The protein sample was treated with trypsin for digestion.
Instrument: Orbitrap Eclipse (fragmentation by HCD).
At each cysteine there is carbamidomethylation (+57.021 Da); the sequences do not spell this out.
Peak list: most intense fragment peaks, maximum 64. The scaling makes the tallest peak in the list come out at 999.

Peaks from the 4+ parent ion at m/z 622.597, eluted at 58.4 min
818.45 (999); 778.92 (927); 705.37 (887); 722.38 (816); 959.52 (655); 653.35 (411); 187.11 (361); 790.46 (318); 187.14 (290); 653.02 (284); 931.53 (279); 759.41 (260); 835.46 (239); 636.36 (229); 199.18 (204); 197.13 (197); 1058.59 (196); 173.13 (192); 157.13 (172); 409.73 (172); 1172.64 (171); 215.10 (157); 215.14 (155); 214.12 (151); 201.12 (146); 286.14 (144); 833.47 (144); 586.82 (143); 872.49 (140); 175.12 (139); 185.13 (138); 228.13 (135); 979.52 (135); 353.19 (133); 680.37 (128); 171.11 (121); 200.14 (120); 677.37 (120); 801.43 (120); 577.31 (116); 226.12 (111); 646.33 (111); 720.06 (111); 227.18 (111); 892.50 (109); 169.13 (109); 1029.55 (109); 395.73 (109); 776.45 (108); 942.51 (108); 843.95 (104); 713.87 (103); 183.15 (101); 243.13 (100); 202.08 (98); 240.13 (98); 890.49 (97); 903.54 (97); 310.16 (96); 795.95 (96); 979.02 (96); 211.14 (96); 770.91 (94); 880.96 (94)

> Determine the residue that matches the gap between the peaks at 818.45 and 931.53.
The observed gap, 113.08, agrees with the residue mass of leucine or isoleucine (L/I), 113.08.

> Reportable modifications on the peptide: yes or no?
Modifications to report: none.

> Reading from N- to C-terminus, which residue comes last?
Lysine, K.

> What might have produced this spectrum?
SGRYLQIILGDVNVSILNRNDK, 0.99

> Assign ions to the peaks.
  171.11 LG internal
  173.13 SI-CO internal
  187.11 VS internal
  199.18 II-CO internal
  200.14 LN-CO internal
  201.12 SI internal
  214.12 VN internal
  215.10 DV internal
  227.18 II internal
  228.13 LN internal
  286.14 LGD internal
  353.19 b6 2+
  409.73 b7 2+
  577.31 b5
  586.82 y10 2+
  636.36 y11 2+
  646.33 y5
  677.37 a6
  705.37 b6
  713.87 y13-NH3 2+
  722.38 y13 2+
  759.41 y6
  778.92 y14 2+
  790.46 a7
  801.43 b7-NH3
  818.45 b7
  835.46 y15 2+
  872.49 y7
  903.54 a8
  931.53 b8
  942.51 y8-NH3
  959.52 y8
  1058.59 y9
  1172.64 y10